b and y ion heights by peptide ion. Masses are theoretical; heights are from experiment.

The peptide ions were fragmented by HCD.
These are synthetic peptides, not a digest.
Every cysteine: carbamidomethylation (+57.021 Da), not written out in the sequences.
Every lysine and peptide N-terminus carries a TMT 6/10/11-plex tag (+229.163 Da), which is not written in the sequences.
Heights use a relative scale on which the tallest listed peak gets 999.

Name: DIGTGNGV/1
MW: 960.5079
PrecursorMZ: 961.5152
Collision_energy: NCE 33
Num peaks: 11
289.151 10 y3
345.197 999 b1
447.220 20 y5
458.281 619 b2
504.241 20 y6
515.303 410 b3
616.350 340 b4
617.325 60 y7
673.372 220 b5
787.415 340 b6
844.436 180 b7

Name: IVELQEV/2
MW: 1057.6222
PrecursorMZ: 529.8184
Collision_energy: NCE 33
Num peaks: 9
118.086 120 y1
247.129 40 y2
343.254 110 b1
375.187 10 y3
442.323 180 b2
571.365 999 b3
684.449 649 b4
812.508 410 b5
941.551 90 b6

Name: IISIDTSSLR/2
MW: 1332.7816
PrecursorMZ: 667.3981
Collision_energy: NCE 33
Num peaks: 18
175.119 450 y1
288.203 50 y2
343.254 739 b1
375.235 30 y3
456.338 290 b2
462.267 100 y4
543.370 150 b3
563.315 999 y5
656.454 80 b4
678.342 70 y6
771.481 509 b5
791.426 40 y7
872.529 40 b6
878.458 170 y8
959.561 40 b7
991.542 280 y9
1046.593 60 b8
1159.677 40 b9

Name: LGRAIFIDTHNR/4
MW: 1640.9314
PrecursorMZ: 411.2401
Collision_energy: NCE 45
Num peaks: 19
175.119 599 y1
213.614 500 y3^2
264.138 50 y4^2
278.692 999 b3^2
289.162 779 y2
314.211 330 b4^2
343.254 190 b1
370.753 220 b5^2
400.276 150 b2
426.221 290 y3
444.287 170 b6^2
500.829 30 b7^2
527.268 160 y4
556.377 80 b3
558.342 50 b8^2
627.414 50 b4
642.295 110 y5
740.498 70 b5
887.566 60 b6

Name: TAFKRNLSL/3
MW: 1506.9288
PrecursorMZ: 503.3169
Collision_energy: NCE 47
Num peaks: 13
132.102 250 y1
219.134 270 y2
331.218 519 b1
332.218 50 y3
402.255 999 b2
453.794 659 b4^2
531.845 70 b5^2
549.323 310 b3
553.848 120 y7^2
588.866 50 b6^2
589.366 90 y8^2
602.362 90 y5
645.408 40 b7^2

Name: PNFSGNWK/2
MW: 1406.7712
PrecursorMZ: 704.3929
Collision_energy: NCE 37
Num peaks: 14
327.223 60 b1
376.276 999 y1
441.266 669 b2
562.355 659 y2
588.334 529 b3
675.366 460 b4
676.398 330 y3
732.388 280 b5
733.419 649 y4
820.451 689 y5
846.431 739 b6
967.520 360 y6
1032.510 240 b7
1081.563 300 y7

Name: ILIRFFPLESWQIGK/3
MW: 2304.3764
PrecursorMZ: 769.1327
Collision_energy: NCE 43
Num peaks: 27
343.254 390 b1
363.265 220 b4^2
376.276 270 y1
433.297 999 y2
436.800 50 b5^2
456.338 500 b2
510.334 80 b6^2
546.381 549 y3
558.860 120 b7^2
569.422 260 b3
615.402 100 b8^2
674.440 190 y4
679.924 250 b9^2
723.440 130 b10^2
725.523 90 b4
816.479 50 b11^2
860.519 60 y5
872.592 40 b5
880.508 50 b12^2
947.551 90 y6
1019.660 60 b6
1076.594 50 y7
1229.797 50 b8
1286.731 30 y9
1358.840 130 b9
1445.872 80 b10
1631.951 20 b11

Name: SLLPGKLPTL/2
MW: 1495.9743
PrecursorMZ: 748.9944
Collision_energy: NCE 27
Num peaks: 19
317.202 110 b1
330.202 100 y3
429.287 20 y6^2
430.286 260 b2
443.286 20 y4
477.813 90 y7^2
527.855 150 b6^2
534.355 40 y8^2
543.370 999 b3
584.397 879 b7^2
632.923 40 b8^2
683.447 260 b9^2
800.544 20 y5
857.566 20 y6
954.619 709 y7
1054.703 20 b6
1067.703 90 y8
1167.786 50 b7
1180.787 40 y9

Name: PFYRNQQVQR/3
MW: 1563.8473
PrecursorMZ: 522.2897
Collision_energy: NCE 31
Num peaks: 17
175.119 839 y1
303.178 120 y2
397.232 210 b4^2
402.246 210 y3
454.253 140 b5^2
464.757 40 y7^2
474.291 310 b2
518.282 190 b6^2
530.305 190 y4
546.289 50 y8^2
582.312 519 b7^2
619.823 60 y9^2
631.846 579 b8^2
637.355 200 b3
658.363 140 y5
695.875 999 b9^2
772.406 210 y6

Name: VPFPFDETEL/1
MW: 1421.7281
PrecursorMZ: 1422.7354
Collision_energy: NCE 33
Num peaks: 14
329.239 999 b1
362.192 20 y3
426.291 140 b2
573.360 490 b3
606.262 10 y5
670.413 10 b4
817.481 60 b5
850.383 430 y7
932.508 240 b6
997.451 60 y8
1061.551 70 b7
1094.504 270 y9
1162.598 40 b8
1291.641 50 b9

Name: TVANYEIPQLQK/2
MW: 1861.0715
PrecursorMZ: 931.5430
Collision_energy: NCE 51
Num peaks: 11
331.218 999 b1
376.276 200 y1
430.286 549 b2
501.323 470 b3
504.334 110 y2
615.366 659 b4
617.418 60 y3
745.477 10 y4
778.430 140 b5
842.530 30 y5
907.472 100 b6

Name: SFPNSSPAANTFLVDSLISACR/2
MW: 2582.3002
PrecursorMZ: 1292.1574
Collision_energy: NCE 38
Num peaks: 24
175.119 210 y1
317.202 939 b1
335.150 60 y2
406.187 60 y3
464.271 829 b2
493.219 180 y4
561.323 30 b3
606.303 100 y5
675.366 210 b4
719.387 60 y6
762.398 280 b5
806.419 999 y7
849.430 310 b6
921.446 150 y8
1017.520 100 b8
1020.514 110 y9
1088.557 100 b9
1133.598 90 y10
1202.600 40 b10
1280.667 50 y11
1303.648 30 b11
1381.714 60 y12
1495.757 40 y13
1734.884 70 y16